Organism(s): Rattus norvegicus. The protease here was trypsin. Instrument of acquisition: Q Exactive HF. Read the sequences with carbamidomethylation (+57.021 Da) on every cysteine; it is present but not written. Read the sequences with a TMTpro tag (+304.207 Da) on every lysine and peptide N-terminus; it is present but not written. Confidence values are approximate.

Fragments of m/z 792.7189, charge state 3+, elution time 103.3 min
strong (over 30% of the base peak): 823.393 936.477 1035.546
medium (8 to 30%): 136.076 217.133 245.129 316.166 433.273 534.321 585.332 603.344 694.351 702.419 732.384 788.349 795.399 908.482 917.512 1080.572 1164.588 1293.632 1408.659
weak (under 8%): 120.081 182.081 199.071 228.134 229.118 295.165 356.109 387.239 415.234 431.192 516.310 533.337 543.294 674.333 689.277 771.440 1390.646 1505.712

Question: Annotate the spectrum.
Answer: 182.081 (y1 +Y), 295.165 (y2 +I), 433.273 (b1 +Q), 534.321 (b2 +T), 694.351 (b3 +C), 823.393 (b4 +E), 936.477 (b5 +I), 1035.546 (b6 +V), 1164.588 (b7 +E), 1293.632 (b8 +E), 1408.659 (b9 +D), 1505.712 (b10 +P), 516.310 (b2-18), 1390.646 (b9-18), 795.399 (a4), 908.482 (a5), 217.133 (internal PF-28), 228.134 (internal VQ), 229.118 (internal VE), 245.129 (internal PF), 316.166 (internal PFA), 415.234 (internal PFAV), 431.192 (internal DPFA), 543.294 (internal PFAVQ), 674.333 (internal PFAVQM), 120.081 (F immonium), 136.076 (Y immonium)

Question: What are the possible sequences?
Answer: QTCEIVEEDPFAVQMIY [confident, 99%]

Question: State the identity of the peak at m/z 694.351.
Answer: The ion at m/z 694.351 is b3, corresponding to the first 3 residues (QTC), charge 1+.

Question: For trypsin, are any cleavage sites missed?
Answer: No.